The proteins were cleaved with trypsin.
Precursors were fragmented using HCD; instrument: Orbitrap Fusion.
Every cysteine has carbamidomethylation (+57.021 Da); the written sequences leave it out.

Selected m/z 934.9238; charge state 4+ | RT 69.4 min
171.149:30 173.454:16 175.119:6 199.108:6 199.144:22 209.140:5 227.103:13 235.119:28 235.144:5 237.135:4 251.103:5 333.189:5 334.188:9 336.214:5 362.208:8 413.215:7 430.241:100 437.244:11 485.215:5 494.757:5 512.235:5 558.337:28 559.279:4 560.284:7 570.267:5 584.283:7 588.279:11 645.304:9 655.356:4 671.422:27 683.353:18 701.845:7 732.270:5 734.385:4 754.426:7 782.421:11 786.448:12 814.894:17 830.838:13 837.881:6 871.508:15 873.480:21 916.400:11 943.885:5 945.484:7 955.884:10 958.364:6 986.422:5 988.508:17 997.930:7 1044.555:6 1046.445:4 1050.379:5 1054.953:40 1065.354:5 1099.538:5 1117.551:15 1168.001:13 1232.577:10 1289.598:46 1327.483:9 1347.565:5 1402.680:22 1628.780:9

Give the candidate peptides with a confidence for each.
VVYSPHVYVCSGCGHEYNPEIGDEDSDIKPGTR
Confidence: 0.99
Other candidates: none close

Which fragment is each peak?
y1 = 175.119, y3 = 333.189, y4 = 430.241, y5 = 558.337, y6 = 671.422, y6++ = 336.214, y7 = 786.448, y8 = 873.480, y8++ = 437.244, y9 = 988.508, y9++ = 494.757, y10 = 1117.551, y10++ = 559.279, y11 = 1232.577, y12 = 1289.598, y12++ = 645.304, y13 = 1402.680, y13++ = 701.845, y15 = 1628.780, y15++ = 814.894, b2 = 199.144, b3 = 362.208, b6 = 683.353, b7 = 782.421, b8 = 945.484, b9 = 1044.555, b16++ = 916.400, b17++ = 997.930, b18++ = 1054.953, b20++ = 1168.001, y4-NH3 = 413.215, y10-H2O = 1099.538, b18-NH3++ = 1046.445, a2 = 171.149, a6 = 655.356, a7 = 754.426, int(PE-CO) = 199.108, int(HV-CO) = 209.140, int(PE) = 227.103, int(PH) = 235.119, int(HV) = 237.135, int(YS) = 251.103, int(PHV) = 334.188, int(YSPH) = 485.215, int(PEIGD) = 512.235

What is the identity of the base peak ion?
m/z 430.241 represents y4, namely the last 4 residues (PGTR), charge 1+.